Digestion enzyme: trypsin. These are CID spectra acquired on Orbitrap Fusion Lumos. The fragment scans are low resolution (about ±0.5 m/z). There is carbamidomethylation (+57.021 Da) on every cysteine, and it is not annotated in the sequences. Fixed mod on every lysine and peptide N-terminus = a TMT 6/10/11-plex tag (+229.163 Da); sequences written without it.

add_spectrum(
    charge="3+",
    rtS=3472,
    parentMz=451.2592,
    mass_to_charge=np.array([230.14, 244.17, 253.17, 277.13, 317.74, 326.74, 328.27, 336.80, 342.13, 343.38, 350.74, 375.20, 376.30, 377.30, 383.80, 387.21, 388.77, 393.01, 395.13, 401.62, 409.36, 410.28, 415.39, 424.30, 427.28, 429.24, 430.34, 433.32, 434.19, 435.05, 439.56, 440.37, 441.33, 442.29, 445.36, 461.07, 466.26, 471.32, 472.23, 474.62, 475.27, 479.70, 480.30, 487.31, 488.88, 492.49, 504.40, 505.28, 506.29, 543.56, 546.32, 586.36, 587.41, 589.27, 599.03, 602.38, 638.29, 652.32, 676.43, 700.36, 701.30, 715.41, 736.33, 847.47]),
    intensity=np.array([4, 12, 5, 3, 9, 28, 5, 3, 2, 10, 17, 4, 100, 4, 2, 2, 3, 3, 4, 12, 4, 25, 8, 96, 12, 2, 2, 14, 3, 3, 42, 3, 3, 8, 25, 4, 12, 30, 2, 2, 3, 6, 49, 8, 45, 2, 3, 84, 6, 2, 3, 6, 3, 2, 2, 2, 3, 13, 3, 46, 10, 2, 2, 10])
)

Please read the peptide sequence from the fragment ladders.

At charge 3+, a precursor m/z of 451.2592 gives a neutral mass of 1350.756 Da.

y series from the C-terminal end, starting value H2O + H+ (19.018):
y1 376.30: +357.28 = K(+229.16)
y2 505.28: +128.98 = E
y3 652.32: +147.04 = F
The last y ion falls 699.44 short of MH+, which corresponds to a mass that would fit K(+229.16) + L/I, after taking off the terminal +229.16

For the b series, read from the N-terminus and start from a proton (1.007):
b1 343.38: +342.37 = L/I with the terminal +229.16
b2 471.32: +127.94 = Q
b3 586.36: +115.04 = D
b4 700.36: +114.00 = N
b5 847.47: +147.11 = F
MH+ - H2O - last b ion: 486.28 = a mass that would fit E + K(+229.16)

Assigned peptide IQDNFEK, theoretical mass 1350.755 Da. The ladders do not distinguish L from I.

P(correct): 0.99
Fragment matches:
- 376.30: y1
- 424.30: b5++
- 505.28: y2
- 700.36: b4
- 488.88: b6++
- 471.32: b2
- 326.74: y3++
- 445.36: prec-H2O+++
- 350.74: b4++
- 652.32: y3
- 343.38: b1
- 847.47: b5
- 701.30: b4 M+1
- 487.31: y2-H2O
- 415.39: b5-H2O++
- 506.29: y2 M+1
- 586.36: b3
- 377.30: y1 M+1
- 587.41: b3 M+1
- 383.80: y4++
- 472.23: b2 M+1